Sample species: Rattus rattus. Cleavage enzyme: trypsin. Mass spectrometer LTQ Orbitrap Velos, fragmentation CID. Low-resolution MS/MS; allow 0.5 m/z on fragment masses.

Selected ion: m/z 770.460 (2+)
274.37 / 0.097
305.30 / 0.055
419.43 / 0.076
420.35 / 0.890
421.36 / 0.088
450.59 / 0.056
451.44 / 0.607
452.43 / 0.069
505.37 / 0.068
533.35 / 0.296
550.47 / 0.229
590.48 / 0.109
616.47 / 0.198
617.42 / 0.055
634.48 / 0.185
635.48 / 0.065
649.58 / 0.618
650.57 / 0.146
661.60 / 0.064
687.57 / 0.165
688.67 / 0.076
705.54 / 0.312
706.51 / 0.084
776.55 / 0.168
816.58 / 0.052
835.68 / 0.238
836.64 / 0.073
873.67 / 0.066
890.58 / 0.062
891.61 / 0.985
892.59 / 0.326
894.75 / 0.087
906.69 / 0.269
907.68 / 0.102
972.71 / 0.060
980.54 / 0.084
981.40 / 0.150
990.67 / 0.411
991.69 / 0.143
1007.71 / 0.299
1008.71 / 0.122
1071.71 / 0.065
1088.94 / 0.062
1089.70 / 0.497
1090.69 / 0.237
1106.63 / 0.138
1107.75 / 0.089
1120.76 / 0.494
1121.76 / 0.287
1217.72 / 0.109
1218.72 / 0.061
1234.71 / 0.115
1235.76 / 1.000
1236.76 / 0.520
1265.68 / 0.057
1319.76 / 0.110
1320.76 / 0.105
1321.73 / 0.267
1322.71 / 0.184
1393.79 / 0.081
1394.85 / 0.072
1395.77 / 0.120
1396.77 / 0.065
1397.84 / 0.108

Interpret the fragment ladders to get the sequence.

The 2+ precursor ion, m/z 770.460, has neutral mass 1538.905 Da.

The y ions, taken from the C-terminus, build up from water plus a proton (19.018):
y1 451.44: +432.42 = K(+304.21)
y2 550.47: +99.03 = V
y3 649.58: +99.11 = V
y? 835.68: +186.10 = a gap that may be W, or A + D, or E + G, or S + V (this step gives no order)
y? 906.69: +71.01 = A
y? 1007.71: +101.02 = T
y? 1120.76: +113.05 = L/I
MH+ exceeds the last y ion by 419.15, corresponding to D with the terminal +304.21

b ions, from the N-terminus, starting at a proton (1.007):
b1 420.35: +419.34 = D with the terminal +304.21
b2 533.35: +113.00 = L/I
b3 634.48: +101.13 = T
b4 705.54: +71.06 = A
b5 776.55: +71.01 = A
b6 891.61: +115.06 = D
b7 990.67: +99.06 = V
b8 1089.70: +99.03 = V
Beyond the last b ion, up to the whole peptide (MH+, less water): 432.20 = K(+304.21)

Matched peptide: (itraq8)-DLTAADVVK(itraq8). Calculated mass: 1538.913 Da. The steps do not tell L from I, so the letters chosen there are not shown by the ladders.

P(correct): 99%
Fragment ions: [(891.61, "b6"), (420.35, "b1"), (649.58, "y3"), (451.44, "y1"), (1089.70, "b8"), (1120.76, "y8"), (990.67, "b7"), (892.59, "b6 M+1"), (705.54, "b4"), (1007.71, "y7"), (533.35, "b2"), (1121.76, "y8 M+1"), (906.69, "y6"), (835.68, "y5"), (1090.69, "b8 M+1"), (550.47, "y2"), (616.47, "b3-H2O"), (634.48, "b3"), (776.55, "b5"), (687.57, "b4-H2O"), (650.57, "y3 M+1"), (991.69, "b7 M+1"), (1008.71, "y7 M+1"), (907.68, "y6 M+1"), (421.36, "b1 M+1"), (706.51, "b4 M+1"), (688.67, "b4-H2O M+1"), (836.64, "y5 M+1"), (452.43, "y1 M+1"), (505.37, "a2"), (873.67, "b6-H2O"), (635.48, "b3 M+1"), (1071.71, "b8-H2O"), (972.71, "b7-H2O")]